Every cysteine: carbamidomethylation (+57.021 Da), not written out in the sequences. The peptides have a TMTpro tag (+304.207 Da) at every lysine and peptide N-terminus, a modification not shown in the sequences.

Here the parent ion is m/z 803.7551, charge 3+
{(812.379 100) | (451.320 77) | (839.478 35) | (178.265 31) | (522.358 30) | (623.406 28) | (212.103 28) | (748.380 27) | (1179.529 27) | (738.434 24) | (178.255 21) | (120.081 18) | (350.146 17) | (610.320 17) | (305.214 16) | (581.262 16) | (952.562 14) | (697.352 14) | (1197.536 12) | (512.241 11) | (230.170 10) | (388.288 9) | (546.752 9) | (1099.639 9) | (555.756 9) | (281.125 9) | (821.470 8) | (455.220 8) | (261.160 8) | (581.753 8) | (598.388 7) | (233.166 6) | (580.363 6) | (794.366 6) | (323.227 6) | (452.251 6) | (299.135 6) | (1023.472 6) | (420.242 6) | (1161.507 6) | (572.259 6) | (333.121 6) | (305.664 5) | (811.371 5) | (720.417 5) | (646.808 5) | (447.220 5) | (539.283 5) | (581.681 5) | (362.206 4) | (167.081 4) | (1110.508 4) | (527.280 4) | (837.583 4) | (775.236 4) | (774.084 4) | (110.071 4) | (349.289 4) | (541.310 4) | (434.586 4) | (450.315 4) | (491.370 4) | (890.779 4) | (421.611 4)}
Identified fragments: {"451.32": "y1 +K", "522.36": "y2 +A", "623.41": "y3 +T", "738.43": "y4 +D", "839.48": "y5 +T", "420.24": "y5++", "952.56": "y6 +L", "1099.64": "y7 +F", "452.25": "b1 +M[Oxidation]", "539.28": "b2 +S", "610.32": "b3 +A", "697.35": "b4 +S", "812.38": "b5 +D", "1023.47": "b7 +PN", "1110.51": "b8 +S", "1197.54": "b9 +S", "720.42": "y4-H2O", "821.47": "y5-H2O", "541.31": "y7-H2O++", "748.38": "b5-CH4SO", "794.37": "b5-H2O", "1179.53": "b9-H2O", "212.10": "int PN", "233.17": "int IF-CO", "261.16": "int IF", "281.13": "int PNS-H2O", "299.14": "int PNS", "362.21": "int FLT", "120.08": "immonium F", "305.21": "cleaved tag"}
Best match: M[Oxidation]SASDPNSSIFLTDTAK - 99%
Elemental formula: C91[13C]14H171N21[15N]4O36S; Calculated mass: 2408.2390 Da; Matched intensity: 68%; Precursor neutral mass: 2408.243 Da

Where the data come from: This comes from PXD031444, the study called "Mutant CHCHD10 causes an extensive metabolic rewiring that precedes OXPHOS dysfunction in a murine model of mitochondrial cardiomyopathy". Sample origin: Mus musculus. Experimental condition: material: heart. Digest: trypsin. MS2 spectra: HCD, acquired on Orbitrap Fusion Lumos.